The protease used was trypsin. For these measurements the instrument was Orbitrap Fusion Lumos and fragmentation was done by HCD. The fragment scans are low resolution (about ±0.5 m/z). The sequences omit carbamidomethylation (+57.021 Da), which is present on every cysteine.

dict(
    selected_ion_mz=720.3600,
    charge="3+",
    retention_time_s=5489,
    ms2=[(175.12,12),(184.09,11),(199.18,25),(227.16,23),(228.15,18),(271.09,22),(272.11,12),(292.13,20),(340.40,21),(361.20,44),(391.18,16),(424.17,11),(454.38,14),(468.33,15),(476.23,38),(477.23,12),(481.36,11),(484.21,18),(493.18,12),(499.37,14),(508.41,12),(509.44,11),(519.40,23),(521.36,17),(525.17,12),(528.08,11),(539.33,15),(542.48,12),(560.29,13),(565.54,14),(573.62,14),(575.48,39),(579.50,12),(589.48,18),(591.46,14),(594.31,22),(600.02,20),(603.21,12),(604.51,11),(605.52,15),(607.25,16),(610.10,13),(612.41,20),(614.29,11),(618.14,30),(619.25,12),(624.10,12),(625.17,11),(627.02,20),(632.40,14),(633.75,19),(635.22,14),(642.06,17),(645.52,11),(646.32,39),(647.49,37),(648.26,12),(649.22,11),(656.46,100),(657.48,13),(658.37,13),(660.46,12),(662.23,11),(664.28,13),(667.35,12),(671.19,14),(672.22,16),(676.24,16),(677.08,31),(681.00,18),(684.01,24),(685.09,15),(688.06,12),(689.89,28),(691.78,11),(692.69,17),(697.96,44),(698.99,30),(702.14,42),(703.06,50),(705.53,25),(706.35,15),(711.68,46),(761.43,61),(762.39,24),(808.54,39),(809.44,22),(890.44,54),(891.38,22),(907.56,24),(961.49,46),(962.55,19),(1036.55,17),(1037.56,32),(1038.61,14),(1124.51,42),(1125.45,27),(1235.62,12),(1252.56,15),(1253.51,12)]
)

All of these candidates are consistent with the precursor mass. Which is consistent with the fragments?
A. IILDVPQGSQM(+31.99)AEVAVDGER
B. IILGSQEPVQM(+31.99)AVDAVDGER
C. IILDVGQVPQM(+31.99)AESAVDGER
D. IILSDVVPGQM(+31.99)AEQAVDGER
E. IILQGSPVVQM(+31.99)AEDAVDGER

Answer: E
The matched b and y ions number 9 for A, 10 for B, 8 for C, 11 for D and 20 for E.

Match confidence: fairly confident
Peak assignments: y1 175.12 | a2 199.18 | b2 227.16 | b3 340.40 | y3 361.20 | b4 468.33 | y4 476.23 | y4 M+1 477.23 | b5-NH3 508.41 | y5 575.48 | b11^2+ 600.02 | b6 612.41 | y6 646.32 | y7 761.43 | y7 M+1 762.39 | b8 808.54 | b8 M+1 809.44 | y8 890.44 | y8 M+1 891.38 | b9 907.56 | y9 961.49 | y9 M+1 962.55 | y10 1124.51 | y10 M+1 1125.45 | y11 1252.56 | y11 M+1 1253.51